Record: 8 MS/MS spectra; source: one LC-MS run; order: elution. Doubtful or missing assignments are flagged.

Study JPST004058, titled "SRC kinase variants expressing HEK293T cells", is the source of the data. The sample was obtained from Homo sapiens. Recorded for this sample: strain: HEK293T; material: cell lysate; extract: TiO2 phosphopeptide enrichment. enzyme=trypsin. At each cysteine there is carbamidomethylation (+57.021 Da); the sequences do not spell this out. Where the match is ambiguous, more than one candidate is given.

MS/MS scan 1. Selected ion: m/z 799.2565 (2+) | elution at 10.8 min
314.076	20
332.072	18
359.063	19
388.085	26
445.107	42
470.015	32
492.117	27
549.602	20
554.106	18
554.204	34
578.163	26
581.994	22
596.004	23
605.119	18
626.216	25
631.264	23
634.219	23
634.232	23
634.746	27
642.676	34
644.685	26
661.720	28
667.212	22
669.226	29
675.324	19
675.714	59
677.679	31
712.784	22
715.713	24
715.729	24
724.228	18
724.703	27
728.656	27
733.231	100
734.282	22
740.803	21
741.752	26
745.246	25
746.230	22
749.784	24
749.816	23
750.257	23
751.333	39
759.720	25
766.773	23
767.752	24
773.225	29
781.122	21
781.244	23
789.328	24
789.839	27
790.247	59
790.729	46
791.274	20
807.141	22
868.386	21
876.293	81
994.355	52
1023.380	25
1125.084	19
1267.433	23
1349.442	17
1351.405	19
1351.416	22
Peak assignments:
m/z 876.293: y6
m/z 1267.433: y10
m/z 634.219: y10²⁺
m/z 388.085: b3
m/z 445.107: b4
m/z 554.204: b9²⁺
m/z 675.714: b10²⁺
m/z 733.231: b11²⁺
m/z 667.212: b10-NH3²⁺
m/z 724.228: b11-H2O²⁺
m/z 724.703: b11-NH3²⁺
m/z 750.257: parent-H3PO4²⁺
m/z 790.247: parent-H2O²⁺
m/z 790.729: parent-NH3²⁺
Sequences that fit:
1) YS[+79.9663]GGNYRDNY[+79.9663]DN (90%)
Modifications: phosphorylation on S2 and phosphorylation on Y10 | Calculated mass: 1596.4919 Da

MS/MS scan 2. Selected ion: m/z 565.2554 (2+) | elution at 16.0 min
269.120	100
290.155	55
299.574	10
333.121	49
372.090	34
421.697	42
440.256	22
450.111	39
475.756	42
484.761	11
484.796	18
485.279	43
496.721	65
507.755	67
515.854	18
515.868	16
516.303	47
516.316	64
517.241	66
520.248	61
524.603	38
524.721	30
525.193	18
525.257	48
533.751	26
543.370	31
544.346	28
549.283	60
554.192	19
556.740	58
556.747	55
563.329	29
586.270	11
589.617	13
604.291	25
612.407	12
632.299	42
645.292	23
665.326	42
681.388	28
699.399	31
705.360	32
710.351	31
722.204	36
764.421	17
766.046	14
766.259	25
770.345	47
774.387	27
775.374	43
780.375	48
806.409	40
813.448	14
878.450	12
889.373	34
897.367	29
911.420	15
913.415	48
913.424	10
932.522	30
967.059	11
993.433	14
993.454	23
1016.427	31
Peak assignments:
m/z 710.351: y6
m/z 911.420: y8
m/z 333.121: b3
m/z 699.399: y7-H3PO4
m/z 813.448: y8-H3PO4
m/z 766.259: b7-NH3
m/z 556.740: parent-NH3²⁺
Sequences that fit:
1) M[+15.9949]ANSS[+79.9663]PVLSK (60%)
2) M[+15.9949]ANSSPVLS[+79.9663]K (30%)

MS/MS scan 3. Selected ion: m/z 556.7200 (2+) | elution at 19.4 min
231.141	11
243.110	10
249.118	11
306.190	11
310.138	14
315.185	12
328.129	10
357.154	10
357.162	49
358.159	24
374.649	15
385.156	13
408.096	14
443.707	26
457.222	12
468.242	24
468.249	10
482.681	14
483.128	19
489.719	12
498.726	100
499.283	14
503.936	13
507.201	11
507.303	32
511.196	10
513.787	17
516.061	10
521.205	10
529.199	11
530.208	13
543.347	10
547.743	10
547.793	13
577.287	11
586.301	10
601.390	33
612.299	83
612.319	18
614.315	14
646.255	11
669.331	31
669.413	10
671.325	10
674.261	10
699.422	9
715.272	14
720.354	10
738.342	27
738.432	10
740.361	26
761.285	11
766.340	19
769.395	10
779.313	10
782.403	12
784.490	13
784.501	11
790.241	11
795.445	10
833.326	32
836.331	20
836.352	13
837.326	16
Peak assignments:
m/z 468.242: y4
m/z 612.299: y6
m/z 669.331: y7
m/z 836.331: y8
m/z 738.342: y8-H3PO4
m/z 483.128: b4-H2O
m/z 790.241: b7-H2O
Sequences that fit:
1) EFS[+79.9663]GGSYSAK (90%)
Modifications: phosphorylation on S3 | Calculated mass: 1111.4223 Da | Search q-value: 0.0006

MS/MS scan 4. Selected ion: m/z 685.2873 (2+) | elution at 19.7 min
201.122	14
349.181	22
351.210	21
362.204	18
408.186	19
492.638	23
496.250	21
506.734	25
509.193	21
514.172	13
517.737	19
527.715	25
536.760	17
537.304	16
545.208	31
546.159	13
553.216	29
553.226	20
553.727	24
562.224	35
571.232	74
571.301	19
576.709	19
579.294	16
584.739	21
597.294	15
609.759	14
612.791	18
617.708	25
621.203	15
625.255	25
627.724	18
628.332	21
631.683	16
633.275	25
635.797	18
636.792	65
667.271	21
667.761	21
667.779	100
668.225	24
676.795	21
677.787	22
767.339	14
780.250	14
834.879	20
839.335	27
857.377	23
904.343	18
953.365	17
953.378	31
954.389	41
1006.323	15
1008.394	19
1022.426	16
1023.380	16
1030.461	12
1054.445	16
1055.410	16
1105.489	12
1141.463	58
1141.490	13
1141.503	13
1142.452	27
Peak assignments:
m/z 362.204: y3
m/z 839.335: y6
m/z 953.378: y7
m/z 527.715: y8²⁺
m/z 1141.463: y9
m/z 571.232: y9²⁺
m/z 562.224: y9-H2O²⁺
m/z 201.122: a2
Sequences that fit:
1) DISTNY[+79.9663]YASQK (70%)
2) DISTNYY[+79.9663]ASQK (25%)

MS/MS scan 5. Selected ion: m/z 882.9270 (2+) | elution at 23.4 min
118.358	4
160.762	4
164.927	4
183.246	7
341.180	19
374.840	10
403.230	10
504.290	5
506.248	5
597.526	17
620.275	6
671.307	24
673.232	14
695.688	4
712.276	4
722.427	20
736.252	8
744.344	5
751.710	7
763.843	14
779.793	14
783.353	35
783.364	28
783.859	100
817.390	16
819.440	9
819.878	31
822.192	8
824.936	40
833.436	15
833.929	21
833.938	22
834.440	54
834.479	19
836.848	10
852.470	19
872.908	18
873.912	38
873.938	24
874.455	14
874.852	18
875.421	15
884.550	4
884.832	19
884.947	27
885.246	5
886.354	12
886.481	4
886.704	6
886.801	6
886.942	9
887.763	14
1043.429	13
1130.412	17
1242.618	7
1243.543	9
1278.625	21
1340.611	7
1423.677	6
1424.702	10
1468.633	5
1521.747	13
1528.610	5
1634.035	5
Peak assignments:
m/z 1043.429: y9
m/z 1243.543: y11
m/z 1340.611: y12
m/z 1468.633: y14
m/z 783.353: y15²⁺
m/z 722.427: b8
m/z 1242.618: y12-H3PO4
m/z 504.290: b6-H2O
m/z 833.436: b9-H2O
m/z 834.440: b9-NH3
m/z 833.938: parent-H3PO4²⁺
m/z 873.912: parent-H2O²⁺
Sequences that fit:
1) KAPAGPSLEETSVSS[+79.9663]PK (40%)
2) KAPAGPSLEETS[+79.9663]VSSPK (20%)
3) KAPAGPSLEETSVS[+79.9663]SPK (20%)
4) KAPAGPSLEET[+79.9663]SVSSPK (10%)

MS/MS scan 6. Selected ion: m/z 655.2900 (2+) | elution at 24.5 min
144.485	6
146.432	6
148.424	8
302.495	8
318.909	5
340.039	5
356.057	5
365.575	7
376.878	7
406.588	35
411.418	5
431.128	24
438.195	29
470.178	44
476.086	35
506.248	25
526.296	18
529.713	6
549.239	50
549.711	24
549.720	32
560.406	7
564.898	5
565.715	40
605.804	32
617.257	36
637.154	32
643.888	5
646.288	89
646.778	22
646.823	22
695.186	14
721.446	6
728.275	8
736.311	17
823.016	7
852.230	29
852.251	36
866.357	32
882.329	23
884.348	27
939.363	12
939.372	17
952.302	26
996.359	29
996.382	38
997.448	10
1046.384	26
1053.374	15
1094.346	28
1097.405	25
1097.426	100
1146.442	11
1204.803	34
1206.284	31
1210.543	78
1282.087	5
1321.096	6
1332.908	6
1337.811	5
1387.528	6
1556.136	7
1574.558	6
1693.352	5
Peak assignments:
m/z 882.329: y6
m/z 939.363: y7
m/z 470.178: y7²⁺
m/z 996.382: y8
m/z 1097.426: y9
m/z 1046.384: b9-H2O
m/z 646.288: parent-H2O²⁺
m/z 646.778: parent-NH3²⁺
m/z 637.154: YDY[+79.9663]D internal
Sequences that fit:
1) LVTGGYDY[+79.9663]DVK (50%)
2) LVTGGY[+79.9663]DYDVK (40%)

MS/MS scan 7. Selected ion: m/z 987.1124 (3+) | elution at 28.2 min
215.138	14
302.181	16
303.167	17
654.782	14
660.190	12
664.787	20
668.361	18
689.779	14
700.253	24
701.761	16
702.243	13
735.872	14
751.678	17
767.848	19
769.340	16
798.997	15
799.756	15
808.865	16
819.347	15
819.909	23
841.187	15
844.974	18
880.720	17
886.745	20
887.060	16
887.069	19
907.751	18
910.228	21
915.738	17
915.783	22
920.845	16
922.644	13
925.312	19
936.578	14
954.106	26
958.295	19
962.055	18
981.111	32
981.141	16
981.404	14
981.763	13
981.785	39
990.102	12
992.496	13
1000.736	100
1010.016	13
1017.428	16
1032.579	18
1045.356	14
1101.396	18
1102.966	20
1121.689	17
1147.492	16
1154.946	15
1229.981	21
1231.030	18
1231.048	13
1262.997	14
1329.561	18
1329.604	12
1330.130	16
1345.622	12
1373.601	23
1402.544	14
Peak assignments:
m/z 769.340: y6
m/z 981.404: y17²⁺
m/z 1102.966: y20²⁺
m/z 1329.561: y25²⁺
m/z 215.138: b2
m/z 668.361: b7
m/z 981.111: parent-H2O³⁺
Sequences that fit:
1) TLSPTPASATAPTSQGIPTS[+79.9663]DEEST[+79.9663]PKK (15%)
2) TLSPTPASATAPTSQGIPTSDEES[+79.9663]T[+79.9663]PKK (10%)
3) TLSPTPASATAPTSQGIPTS[+79.9663]DEES[+79.9663]TPKK (10%)
4) TLSPTPASATAPTSQGIPT[+79.9663]SDEEST[+79.9663]PKK (5%)
5) something unlisted (60%)

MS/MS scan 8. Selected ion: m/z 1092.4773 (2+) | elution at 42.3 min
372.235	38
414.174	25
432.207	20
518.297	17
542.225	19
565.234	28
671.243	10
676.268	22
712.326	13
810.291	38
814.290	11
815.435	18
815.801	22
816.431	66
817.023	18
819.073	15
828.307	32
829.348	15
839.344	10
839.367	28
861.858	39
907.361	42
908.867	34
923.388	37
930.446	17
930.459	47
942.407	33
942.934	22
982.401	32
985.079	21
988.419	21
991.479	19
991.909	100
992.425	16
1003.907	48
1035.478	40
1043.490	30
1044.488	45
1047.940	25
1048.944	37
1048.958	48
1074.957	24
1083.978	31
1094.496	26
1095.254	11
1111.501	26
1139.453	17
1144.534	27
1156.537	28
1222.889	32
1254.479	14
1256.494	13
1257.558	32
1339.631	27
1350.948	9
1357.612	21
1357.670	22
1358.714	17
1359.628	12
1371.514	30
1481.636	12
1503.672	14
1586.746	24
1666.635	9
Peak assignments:
m/z 518.297: y5
m/z 815.435: y8
m/z 930.459: y9
m/z 1144.534: y11
m/z 432.207: b4
m/z 828.307: b8
m/z 1139.453: b11
m/z 1254.479: b12
m/z 1666.635: b16
m/z 907.361: b17²⁺
m/z 1047.940: b20²⁺
m/z 810.291: b8-H2O
m/z 942.407: b10-H3PO4
m/z 676.268: b13-H2O²⁺
m/z 982.401: b19-H2O²⁺
m/z 1043.490: parent-H3PO4²⁺
m/z 1083.978: parent-NH3²⁺
Sequences that fit:
1) TDKSSAS[+79.9663]APDVDDPEAFPALA (40%)
2) TDKSS[+79.9663]ASAPDVDDPEAFPALA (35%)
3) TDKS[+79.9663]SASAPDVDDPEAFPALA (10%)